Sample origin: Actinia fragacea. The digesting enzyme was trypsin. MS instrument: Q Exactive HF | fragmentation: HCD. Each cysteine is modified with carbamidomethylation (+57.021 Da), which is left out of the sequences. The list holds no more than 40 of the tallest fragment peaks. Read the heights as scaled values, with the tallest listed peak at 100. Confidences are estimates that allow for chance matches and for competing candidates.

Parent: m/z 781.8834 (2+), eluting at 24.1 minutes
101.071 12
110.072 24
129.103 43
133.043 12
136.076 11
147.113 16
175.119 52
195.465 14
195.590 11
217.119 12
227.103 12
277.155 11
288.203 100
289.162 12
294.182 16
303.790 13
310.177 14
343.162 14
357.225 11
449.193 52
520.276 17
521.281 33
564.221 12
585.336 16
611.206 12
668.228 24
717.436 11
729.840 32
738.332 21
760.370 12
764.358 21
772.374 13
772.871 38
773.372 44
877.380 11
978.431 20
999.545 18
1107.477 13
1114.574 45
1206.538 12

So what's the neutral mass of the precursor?
Mass (neutral) 1561.752 Da, computed as (m/z − 1.00728) × 2.

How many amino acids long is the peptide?
Its length is 13 residues.

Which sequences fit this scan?
LSRVETALEDCNR
Probability correct: 0.99
Other contenders: none in contention

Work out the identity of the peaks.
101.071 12 ?
110.072 24 ?
129.103 43 ?
133.043 12 Imm-C(cam)
136.076 11 ?
147.113 16 ?
175.119 52 y1
195.465 14 ?
195.590 11 ?
217.119 12 ?
227.103 12 ?
277.155 11 ?
288.203 100 ?
289.162 12 y2
294.182 16 ?
303.790 13 ?
310.177 14 ?
343.162 14 ?
357.225 11 b3
449.193 52 y3
520.276 17 ?
521.281 33 ?
564.221 12 y4
585.336 16 b5
611.206 12 ?
668.228 24 ?
717.436 11 ?
729.840 32 ?
738.332 21 ?
760.370 12 ?
764.358 21 ?
772.374 13 ?
772.871 38 parent-H2O²⁺
773.372 44 parent-NH3²⁺
877.380 11 y7
978.431 20 y8
999.545 18 b9
1107.477 13 y9
1114.574 45 b10
1206.538 12 y10

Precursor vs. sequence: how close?
The m/z should be 781.8832 in theory, so the error is +0.3 ppm.